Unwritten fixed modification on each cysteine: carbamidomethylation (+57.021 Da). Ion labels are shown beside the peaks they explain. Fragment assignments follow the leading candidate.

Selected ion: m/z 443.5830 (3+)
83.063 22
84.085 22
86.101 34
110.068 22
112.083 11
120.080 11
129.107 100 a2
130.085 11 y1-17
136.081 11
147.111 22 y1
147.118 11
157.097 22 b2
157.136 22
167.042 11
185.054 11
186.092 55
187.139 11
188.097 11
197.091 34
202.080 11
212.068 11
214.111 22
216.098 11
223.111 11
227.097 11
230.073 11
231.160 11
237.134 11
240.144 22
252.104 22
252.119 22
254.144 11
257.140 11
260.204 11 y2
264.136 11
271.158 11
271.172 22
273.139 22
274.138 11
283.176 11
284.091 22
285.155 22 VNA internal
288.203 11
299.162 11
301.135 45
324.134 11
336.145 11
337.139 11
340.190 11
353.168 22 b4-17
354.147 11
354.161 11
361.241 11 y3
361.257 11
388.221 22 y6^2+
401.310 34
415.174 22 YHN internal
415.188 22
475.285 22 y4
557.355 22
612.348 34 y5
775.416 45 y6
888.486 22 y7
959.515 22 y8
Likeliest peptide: GVVNAIYHNTIK
Confidence: 99%
Share of listed intensity explained: 33%
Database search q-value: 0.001
Observed mass: 1327.727 Da
Stretches of unproven order: G1-V2, V3-N4

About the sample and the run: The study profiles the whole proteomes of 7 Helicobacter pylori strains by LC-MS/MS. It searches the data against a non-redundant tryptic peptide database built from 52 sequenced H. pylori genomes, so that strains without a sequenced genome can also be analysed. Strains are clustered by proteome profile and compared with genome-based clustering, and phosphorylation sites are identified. Conditions of this sample: organism: Helicobacter pylori. The digesting enzyme was trypsin.